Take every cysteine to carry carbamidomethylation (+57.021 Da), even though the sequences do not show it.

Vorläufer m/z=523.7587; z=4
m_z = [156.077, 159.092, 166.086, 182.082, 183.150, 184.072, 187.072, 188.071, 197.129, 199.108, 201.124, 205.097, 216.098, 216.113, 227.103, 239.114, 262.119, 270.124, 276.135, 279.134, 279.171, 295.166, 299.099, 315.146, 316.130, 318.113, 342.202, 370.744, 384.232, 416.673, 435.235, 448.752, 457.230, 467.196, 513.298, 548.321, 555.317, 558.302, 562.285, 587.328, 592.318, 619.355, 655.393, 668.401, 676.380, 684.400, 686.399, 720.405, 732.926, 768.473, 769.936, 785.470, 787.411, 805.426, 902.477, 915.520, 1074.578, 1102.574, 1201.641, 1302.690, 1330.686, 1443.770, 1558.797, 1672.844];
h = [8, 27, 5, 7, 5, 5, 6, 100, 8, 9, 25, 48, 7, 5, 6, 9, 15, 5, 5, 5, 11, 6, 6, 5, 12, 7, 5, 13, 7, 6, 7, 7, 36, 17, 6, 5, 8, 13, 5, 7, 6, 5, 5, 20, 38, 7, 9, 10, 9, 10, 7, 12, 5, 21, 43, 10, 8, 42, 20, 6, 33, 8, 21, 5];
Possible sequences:
1. RSKADKVMGEVELDNSQW: 99%
PTMs: none; Calculated monoisotopic mass: 2091.0055 Da; Error: +0.1 ppm; Explained intensity: 38%; Bond coverage: 10 of 17; Neutral mass: 2091.006 Da; Stretches of unproven order: R1-D5, M8-E10, S16-Q17
Labelled peaks:
  205.097 y(1)
  558.302 b(5)
  686.399 b(6)
  785.470 b(7)
  1102.574 b(10)
  1201.641 b(11)
  1330.686 b(12)
  1443.770 b(13)
  1558.797 b(14)
  1672.844 b(15)
  315.146 y(2)-H2O
  316.130 y(2)-NH3
  384.232 b(7)-H2O++
  592.318 b(11)-H2O++
  1074.578 a(10)
  1302.690 a(12)
  318.113 int(MGE)
  342.202 int(VEL)
  457.230 int(VELD)
  159.092 imm. W

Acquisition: The sample was obtained from Caenorhabditis elegans. Conditions of this sample: strain: syp-4::ha(ie29); gfp::cosa-1(meIs8); genotype: HA-tagged SYP-4, GFP-tagged COSA-1; material: meiotic nuclei from germline; time: young adult (48 hours after L1); medium: peptone-enriched nematode growth medium with E. coli OP50; treatment: bait: anti-HA antibody (SYP-4::HA); extract: anti-HA immunoprecipitation, in-gel digestion. Cleaved with chymotrypsin.